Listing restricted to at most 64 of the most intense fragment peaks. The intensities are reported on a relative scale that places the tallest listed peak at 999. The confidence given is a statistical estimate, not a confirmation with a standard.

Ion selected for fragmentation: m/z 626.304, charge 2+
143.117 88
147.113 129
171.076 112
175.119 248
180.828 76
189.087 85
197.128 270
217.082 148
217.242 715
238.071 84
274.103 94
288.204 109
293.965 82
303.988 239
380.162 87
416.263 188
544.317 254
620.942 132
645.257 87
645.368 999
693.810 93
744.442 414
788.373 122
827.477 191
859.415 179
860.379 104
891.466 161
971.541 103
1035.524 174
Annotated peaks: 175.119 -> y1, 189.087 -> a2, 217.082 -> b2, 274.103 -> b3, 288.204 -> y2, 416.263 -> y3, 544.317 -> y4, 645.368 -> y5, 744.442 -> y6, 827.477 -> y7-CH4SO, 891.466 -> y7, 1035.524 -> y9
Hits:
1. TDGSM[Oxidation]VTQQIR (0.99)
Mods: oxidation on M5
Chemical formula: C49H86N16O20S
Monoisotopic mass: 1250.5925 Da
Protein: Pyridoxal kinase (pdxka, A0A8M9QJU9)
Protein positions: 204-214
Species: Danio rerio
Neutral mass: 1250.593 Da

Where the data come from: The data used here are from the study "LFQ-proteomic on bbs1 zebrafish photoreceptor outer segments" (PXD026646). Sample source (organism): Danio rerio. Study of the role of Bbs1/BBSome in zebrafish photoreceptor outer segment protein composition. Outer segments were mechanically isolated and sucrose-gradient enriched from adult (5 month) zygotic bbs1 mutants and wild-type sibling controls (4 pooled samples each) and analysed by label-free quantitative proteomics. Experimental condition: material: photoreceptor outer segments (retina); genotype: bbs1 knockout; time: adult, 5 months; extract: sucrose gradient enriched outer segments. The sample was digested using trypsin. Mass spectrometer: Q Exactive HF. Fragmentation method: HCD.